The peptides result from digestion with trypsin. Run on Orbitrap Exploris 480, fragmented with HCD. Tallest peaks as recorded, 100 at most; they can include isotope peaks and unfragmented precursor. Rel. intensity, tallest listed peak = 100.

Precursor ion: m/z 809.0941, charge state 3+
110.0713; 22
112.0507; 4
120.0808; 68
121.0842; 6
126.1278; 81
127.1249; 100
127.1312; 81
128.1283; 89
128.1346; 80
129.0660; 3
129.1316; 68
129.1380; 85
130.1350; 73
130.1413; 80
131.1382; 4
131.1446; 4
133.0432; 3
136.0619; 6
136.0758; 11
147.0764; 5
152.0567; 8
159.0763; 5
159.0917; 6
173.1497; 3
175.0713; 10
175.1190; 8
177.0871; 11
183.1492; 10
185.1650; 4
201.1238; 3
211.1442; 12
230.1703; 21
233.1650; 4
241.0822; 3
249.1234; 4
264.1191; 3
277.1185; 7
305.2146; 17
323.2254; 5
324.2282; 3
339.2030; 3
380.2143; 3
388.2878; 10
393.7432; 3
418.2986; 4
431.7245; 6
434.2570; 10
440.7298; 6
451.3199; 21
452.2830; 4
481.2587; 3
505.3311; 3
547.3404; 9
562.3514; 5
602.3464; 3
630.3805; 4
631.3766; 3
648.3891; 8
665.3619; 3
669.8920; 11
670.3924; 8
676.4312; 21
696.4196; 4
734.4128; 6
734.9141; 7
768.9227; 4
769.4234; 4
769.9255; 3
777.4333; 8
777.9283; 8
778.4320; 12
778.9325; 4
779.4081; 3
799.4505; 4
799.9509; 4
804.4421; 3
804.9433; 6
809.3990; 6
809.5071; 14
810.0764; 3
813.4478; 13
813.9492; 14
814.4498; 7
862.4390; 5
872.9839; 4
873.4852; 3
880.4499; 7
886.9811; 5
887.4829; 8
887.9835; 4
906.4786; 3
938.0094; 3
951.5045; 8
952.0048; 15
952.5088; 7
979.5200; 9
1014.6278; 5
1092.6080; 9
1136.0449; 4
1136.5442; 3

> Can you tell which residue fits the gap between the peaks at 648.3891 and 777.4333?
The difference is 129.0442, which corresponds to glutamate (E), residue mass 129.0426.

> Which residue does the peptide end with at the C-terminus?
Alanine (A)

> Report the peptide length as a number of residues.
16 residues in total.

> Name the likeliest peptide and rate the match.
(tmtpro)-ELTEEK(tmtpro)ESAFEFLSSA
P(correct): 99%
Alternative assignments: none found

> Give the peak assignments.
120.08: imm. F, 121.08: imm. F iso1, 126.13: reporter, 127.12: reporter, 127.13: reporter, 128.13: reporter, 128.13: reporter, 129.13: reporter, 129.14: reporter, 130.14: reporter, 130.14: reporter, 131.14: reporter, 131.14: reporter, 159.08: y2-H2O, 177.09: y2, 264.12: y3, 305.21: tag ion, 434.26: b1, 547.34: b2, 630.38: b3-H2O, 648.39: b3, 669.89: b6 2+, 670.39: b6 2+ iso1, 734.41: b7 2+, 734.91: b7 2+ iso1, 768.92: b8-H2O 2+, 769.42: b8-H2O 2+ iso1, 769.93: b8-H2O 2+ iso2, 777.43: b4, 778.43: EK(tmtpro)ES internal, 804.44: b9-H2O 2+, 813.45: b9 2+, 813.95: b9 2+ iso1, 814.45: b9 2+ iso2, 886.98: b10 2+, 887.48: b10 2+ iso1, 887.98: b10 2+ iso2, 906.48: b5, 951.50: b11 2+, 952.00: b11 2+ iso1, 952.51: b11 2+ iso2

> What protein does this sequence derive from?
Malate dehydrogenase, cytoplasmic (MDH1, P40925), residues 319 to 334.

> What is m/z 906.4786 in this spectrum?
The peak at m/z 906.4786 is b5: the first 5 residues (ELTEE), charge 1+.